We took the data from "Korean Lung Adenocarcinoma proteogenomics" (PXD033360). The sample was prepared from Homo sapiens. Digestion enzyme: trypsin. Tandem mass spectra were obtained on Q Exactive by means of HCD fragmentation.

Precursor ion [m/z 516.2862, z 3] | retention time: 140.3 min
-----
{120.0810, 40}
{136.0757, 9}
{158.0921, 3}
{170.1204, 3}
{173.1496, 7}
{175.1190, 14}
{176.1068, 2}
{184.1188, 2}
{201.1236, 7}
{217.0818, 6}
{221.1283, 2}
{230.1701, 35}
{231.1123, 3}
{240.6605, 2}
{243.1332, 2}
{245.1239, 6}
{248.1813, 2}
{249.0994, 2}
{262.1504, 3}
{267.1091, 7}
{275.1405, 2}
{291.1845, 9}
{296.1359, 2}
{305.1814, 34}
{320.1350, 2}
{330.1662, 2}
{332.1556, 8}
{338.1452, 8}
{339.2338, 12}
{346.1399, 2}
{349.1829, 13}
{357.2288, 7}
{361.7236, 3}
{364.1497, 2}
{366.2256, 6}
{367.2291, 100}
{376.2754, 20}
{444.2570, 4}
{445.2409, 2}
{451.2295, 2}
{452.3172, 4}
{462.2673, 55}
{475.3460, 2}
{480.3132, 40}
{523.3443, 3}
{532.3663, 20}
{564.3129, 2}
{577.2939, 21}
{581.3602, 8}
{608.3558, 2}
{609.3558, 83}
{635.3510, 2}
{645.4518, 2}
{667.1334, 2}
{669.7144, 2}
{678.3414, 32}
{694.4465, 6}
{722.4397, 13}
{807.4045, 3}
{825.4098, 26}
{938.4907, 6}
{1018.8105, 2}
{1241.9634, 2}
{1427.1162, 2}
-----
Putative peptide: (+229.16)-HIEIFTDLSSR
Conf.: firm
Also possible: nothing close
Mods: a TMT 6/10/11-plex tag on the N-terminus | Share of listed intensity explained: 81% | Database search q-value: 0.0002 | Protein match: X-ray repair cross-complementing protein 5 (XRCC5, P13010) | Location: 131-141 | Taxon: Homo sapiens | Observed mass: 1545.837 Da
Annotation: 175.1190 y1 +R, 262.1504 y2 +S, 349.1829 y3 +S, 462.2673 y4 +L, 577.2939 y5 +D, 678.3414 y6 +T, 825.4098 y7 +F, 938.4907 y8 +I, 367.2291 b1 +(+229.16)-H, 184.1188 b1++, 480.3132 b2 +I, 240.6605 b2++, 609.3558 b3 +E, 305.1814 b3++, 722.4397 b4 +I, 361.7236 b4++, 158.0921 y1-NH3, 245.1239 y2-NH3, 332.1556 y3-NH3, 444.2570 y4-H2O, 445.2409 y4-NH3, 807.4045 y7-H2O, 339.2338 a1, 452.3172 a2, 581.3602 a3, 694.4465 a4, 201.1236 internal-LS, 217.0818 internal-TD, 243.1332 internal-IE, 330.1662 internal-TDL, 346.1399 internal-FTD-H2O, 364.1497 internal-FTD, 120.0810 immonium F, 230.1701 intact tag